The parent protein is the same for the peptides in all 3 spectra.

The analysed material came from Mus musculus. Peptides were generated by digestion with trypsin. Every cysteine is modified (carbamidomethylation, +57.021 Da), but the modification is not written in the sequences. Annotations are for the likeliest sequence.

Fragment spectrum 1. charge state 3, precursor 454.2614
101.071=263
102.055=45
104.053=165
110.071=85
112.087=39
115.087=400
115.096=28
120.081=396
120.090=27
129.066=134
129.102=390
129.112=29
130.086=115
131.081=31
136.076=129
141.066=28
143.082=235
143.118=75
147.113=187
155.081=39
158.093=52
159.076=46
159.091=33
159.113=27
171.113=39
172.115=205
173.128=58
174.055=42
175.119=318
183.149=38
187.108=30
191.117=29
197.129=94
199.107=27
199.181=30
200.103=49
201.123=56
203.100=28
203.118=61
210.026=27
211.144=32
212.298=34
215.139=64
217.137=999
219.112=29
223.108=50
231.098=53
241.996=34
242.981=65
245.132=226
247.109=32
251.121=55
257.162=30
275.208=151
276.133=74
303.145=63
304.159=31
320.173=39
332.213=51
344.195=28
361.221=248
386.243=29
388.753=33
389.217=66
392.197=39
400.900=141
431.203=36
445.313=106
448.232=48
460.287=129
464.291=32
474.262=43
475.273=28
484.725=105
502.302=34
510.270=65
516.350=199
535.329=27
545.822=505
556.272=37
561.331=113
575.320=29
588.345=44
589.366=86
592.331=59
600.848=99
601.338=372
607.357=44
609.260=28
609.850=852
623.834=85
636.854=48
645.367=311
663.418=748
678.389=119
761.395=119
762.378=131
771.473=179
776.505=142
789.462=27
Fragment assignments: {"immonium Q": 101.071, "immonium R-17": 112.087, "a(2)": 115.087, "immonium R": 129.112, "immonium Y": 136.076, "b(2)": 143.082, "y(1)-17": 158.093, "y(1)": 175.119, "y(2)-17": 257.162, "y(3)-17": 344.195, "y(3)": 361.221, "y(7)^2": 386.243, "internal-QYR": 448.232, "y(4)": 460.287, "y(8)^2": 464.291, "y(9)^2": 545.822, "y(5)": 561.331, "y(10)-18^2": 600.848, "y(10)-17^2": 601.338, "y(10)^2": 609.850, "y(11)-17^2": 636.854, "y(11)^2": 645.367, "y(7)": 771.473}
Candidate peptides:
  AAQYRPLTVSVR: 99%
Probable second peptide in the scan: MIFAGIKK, charge 2, m/z 454.28; its peaks: y(1) 147.113, b(2) 245.132, y(2) 275.208, b(3) 392.197, y(4) 445.313, y(5) 516.350, y(6) 663.418, y(7) 776.505

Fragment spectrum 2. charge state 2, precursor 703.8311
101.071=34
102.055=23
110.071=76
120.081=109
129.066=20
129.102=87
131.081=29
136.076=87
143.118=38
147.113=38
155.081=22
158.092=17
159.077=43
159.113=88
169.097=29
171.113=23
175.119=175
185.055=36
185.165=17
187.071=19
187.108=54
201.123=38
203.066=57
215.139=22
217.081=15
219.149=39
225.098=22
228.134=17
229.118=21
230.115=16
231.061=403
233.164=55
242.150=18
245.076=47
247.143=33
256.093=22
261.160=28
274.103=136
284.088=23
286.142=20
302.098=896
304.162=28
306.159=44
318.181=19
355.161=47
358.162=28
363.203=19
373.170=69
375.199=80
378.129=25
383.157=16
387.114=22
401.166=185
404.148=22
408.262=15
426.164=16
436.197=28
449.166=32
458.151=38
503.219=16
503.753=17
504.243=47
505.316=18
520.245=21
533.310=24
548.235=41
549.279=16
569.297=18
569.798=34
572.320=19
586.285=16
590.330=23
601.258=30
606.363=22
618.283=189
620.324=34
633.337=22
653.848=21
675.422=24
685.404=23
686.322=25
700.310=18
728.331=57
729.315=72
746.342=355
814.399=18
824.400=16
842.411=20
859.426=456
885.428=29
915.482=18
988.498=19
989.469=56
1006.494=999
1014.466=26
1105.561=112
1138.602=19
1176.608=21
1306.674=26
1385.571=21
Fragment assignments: {"immonium Q": 101.071, "immonium E": 102.055, "immonium F": 120.081, "internal-AV-28": 143.118, "y(1)-17": 158.092, "internal-DA-28": 159.077, "internal-AV": 171.113, "y(1)": 175.119, "internal-DA": 187.071, "a(2)": 203.066, "internal-VF-28": 219.149, "b(2)": 231.061, "internal-FL-28": 233.164, "internal-LQ": 242.150, "internal-VF": 247.143, "internal-FL": 261.160, "a(3)": 274.103, "b(3)-18": 284.088, "internal-DAV": 286.142, "b(3)": 302.098, "y(2)": 304.162, "internal-AVF": 318.181, "a(4)": 373.170, "y(3)": 375.199, "b(4)-18": 383.157, "b(4)": 401.166, "y(8)^2": 503.753, "y(4)": 504.243, "b(5)": 548.235, "y(5)-17": 601.258, "y(5)": 618.283, "y(6)-18": 728.331, "y(6)-17": 729.315, "y(6)": 746.342, "y(7)": 859.426, "y(8)-17": 989.469, "y(8)": 1006.494, "y(9)": 1105.561, "y(10)": 1176.608}
Candidate peptides:
  DDAVFLQNEAER: 99%

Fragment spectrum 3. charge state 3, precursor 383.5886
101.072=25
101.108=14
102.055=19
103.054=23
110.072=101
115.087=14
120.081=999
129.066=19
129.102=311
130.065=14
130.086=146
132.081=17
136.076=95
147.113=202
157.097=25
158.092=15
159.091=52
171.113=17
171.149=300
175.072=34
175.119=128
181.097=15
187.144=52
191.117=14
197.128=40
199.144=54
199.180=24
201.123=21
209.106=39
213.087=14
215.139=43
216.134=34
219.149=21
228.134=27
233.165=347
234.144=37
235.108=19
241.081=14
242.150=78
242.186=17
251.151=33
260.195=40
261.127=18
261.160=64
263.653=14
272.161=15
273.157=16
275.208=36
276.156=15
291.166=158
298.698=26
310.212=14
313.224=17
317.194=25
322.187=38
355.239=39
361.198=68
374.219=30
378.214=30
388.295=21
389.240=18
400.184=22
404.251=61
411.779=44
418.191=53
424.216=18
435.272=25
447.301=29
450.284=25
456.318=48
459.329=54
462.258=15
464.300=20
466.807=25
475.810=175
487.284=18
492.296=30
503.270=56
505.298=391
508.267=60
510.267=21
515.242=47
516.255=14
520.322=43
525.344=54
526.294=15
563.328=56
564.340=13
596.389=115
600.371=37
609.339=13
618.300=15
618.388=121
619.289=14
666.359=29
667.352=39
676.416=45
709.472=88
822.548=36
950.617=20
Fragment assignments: {"immonium K": 101.108, "immonium H": 110.072, "y(1)-18": 129.102, "y(1)-17": 130.086, "y(1)": 147.113, "a(2)": 171.149, "b(2)": 199.144, "internal-VGA": 228.134, "internal-GAL": 242.150, "y(2)": 275.208, "y(5)^2": 298.698, "internal-ALK": 313.224, "internal-LHA": 322.187, "y(6)^2": 355.239, "y(3)": 388.295, "y(7)^2": 411.779, "internal-ALLH": 435.272, "y(8)^2": 447.301, "internal-HALK": 450.284, "y(4)": 459.329, "y(9)^2": 475.810, "y(10)^2": 525.344, "y(5)": 596.389, "y(6)": 709.472, "y(7)": 822.548, "y(9)": 950.617}
Candidate peptides:
  VVGALLHALKK: 99%

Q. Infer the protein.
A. Protein 4.2 (Epb42, P49222).

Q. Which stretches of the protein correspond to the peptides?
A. DDAVFLQNEAER (144-155), VVGALLHALKK (214-224), AAQYRPLTVSVR (598-609).

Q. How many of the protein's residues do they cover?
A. Coverage 5% (35/691 residues).